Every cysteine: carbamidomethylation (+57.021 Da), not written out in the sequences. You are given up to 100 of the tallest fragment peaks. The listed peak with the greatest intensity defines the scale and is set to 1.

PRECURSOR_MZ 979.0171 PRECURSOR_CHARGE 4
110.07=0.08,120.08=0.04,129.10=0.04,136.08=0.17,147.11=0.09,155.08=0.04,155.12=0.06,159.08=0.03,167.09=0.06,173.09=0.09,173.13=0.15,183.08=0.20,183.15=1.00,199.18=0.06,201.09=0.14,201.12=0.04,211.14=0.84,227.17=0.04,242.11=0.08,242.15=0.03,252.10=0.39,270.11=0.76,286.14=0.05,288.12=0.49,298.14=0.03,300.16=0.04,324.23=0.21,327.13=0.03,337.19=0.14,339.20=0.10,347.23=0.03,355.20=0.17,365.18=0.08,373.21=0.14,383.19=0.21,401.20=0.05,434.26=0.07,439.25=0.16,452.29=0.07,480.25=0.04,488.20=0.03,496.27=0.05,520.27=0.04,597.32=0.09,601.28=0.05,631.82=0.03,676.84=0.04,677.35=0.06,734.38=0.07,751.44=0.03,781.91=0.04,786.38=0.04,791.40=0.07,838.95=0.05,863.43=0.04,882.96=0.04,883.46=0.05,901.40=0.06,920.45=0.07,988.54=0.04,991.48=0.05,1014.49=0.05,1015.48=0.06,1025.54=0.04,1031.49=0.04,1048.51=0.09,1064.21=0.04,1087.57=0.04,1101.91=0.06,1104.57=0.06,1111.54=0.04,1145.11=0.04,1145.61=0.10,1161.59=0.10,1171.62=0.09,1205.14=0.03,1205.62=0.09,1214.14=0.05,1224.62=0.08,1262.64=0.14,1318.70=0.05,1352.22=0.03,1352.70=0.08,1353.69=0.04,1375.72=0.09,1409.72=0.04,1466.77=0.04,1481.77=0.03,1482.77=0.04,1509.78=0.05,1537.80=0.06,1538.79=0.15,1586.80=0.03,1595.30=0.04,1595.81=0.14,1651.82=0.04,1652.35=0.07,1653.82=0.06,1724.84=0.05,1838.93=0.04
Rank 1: EASIPIINGLSDLYHPIQ[Deamidated]ILADYLTLQEHYSSLKG
Match confidence: toss-up, 45%
Other possibilities: EASIPIIN[Deamidated]GLSDLYHPIQILADYLTLQEHYSSLKG (toss-up, 40%); EASIPIINGLSDLYHPIQILADYLTLQEHYSSLKG at M+1 (long shot, 10%)
Protein match: Ornithine transcarbamylase, mitochondrial (OTC, P00480)
Organism: Homo sapiens
Precursor neutral mass: 3912.039 Da
Matched peaks under the best match: 270.11 b3-H2O, 288.12 b3, 324.23 int. IPI, 383.19 b4-H2O, 183.08 b2-H2O, 136.08 imm(Y), 1538.79 y13, 201.09 b2, 373.21 a4, 1262.64 y11, 1145.61 y20²⁺, 1161.59 y10, 1205.62 y21-NH3²⁺, 1048.51 y9, 173.09 a2, 1171.62 y31³⁺, 1375.72 y12, 110.07 imm(H), 920.45 y8, 791.40 y7, 1653.82 y14, 1214.14 y21²⁺, 1724.84 y15, 401.20 b4, 1509.78 y26²⁺, 1409.72 y24²⁺, 300.16 int. LAD, 1651.82 y29²⁺, 1031.49 y9-NH3, 1595.30 y28²⁺, 480.25 b5-H2O, 631.82 y11²⁺, 1205.14 y21-H2O²⁺, 1586.80 y28-NH3²⁺, 1352.22 y23²⁺

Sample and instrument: Organism(s): Homo sapiens. Sample details: clinical group: histologically normal; time: adult; material: liver; extract: SDS-PAGE gel protein fractionation; method: gel fractionation, LTQ Orbitrap Elite; fraction: 14. Fragmented using HCD.